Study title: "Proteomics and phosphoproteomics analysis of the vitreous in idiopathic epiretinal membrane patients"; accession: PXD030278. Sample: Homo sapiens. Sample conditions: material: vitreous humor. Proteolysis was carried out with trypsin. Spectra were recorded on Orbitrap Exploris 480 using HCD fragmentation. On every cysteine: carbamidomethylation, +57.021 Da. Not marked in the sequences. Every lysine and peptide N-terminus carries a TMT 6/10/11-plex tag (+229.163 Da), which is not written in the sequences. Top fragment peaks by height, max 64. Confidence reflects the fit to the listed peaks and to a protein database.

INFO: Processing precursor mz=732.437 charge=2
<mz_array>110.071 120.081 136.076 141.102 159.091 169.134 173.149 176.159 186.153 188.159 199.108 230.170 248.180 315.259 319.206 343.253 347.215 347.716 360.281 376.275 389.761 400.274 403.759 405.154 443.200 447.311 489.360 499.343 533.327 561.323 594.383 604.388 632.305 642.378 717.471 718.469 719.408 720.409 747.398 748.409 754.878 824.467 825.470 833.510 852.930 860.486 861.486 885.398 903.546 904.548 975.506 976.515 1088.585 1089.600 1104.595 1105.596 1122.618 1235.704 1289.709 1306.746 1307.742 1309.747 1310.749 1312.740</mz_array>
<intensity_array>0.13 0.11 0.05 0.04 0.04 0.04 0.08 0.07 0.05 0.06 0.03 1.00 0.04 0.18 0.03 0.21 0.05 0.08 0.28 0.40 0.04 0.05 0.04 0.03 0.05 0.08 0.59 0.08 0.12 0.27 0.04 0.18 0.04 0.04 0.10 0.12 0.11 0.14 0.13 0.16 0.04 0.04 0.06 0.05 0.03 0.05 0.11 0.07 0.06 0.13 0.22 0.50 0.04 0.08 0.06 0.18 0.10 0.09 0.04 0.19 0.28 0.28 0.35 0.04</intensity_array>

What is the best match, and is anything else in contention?
LW[Dioxidation]WLDLK
Probability correct: 90%

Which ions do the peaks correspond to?
W immonium at 159.091 | whole tag at 230.170 | a(1) at 315.259 | b(1) at 343.253 | y(1) at 376.275 | y(2) at 489.360 | a(2) at 533.327 | b(2) at 561.323 | y(3) at 604.388 | y(4) at 717.471 | a(3) at 719.408 | b(3) at 747.398 | b(4) at 860.486 | y(5) at 903.546 | b(5) at 975.506 | b(6) at 1088.585 | y(6)-NH3 at 1104.595

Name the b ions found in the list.
b1, b2, b3, b4, b5 and b6.

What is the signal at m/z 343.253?
At m/z 343.253: b(1), corresponding to the first residue (L), charge 1+.

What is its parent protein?
Hemopexin (HPX, P02790), residues 380 to 386.

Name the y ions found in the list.
y1, y2, y3, y4 and y5.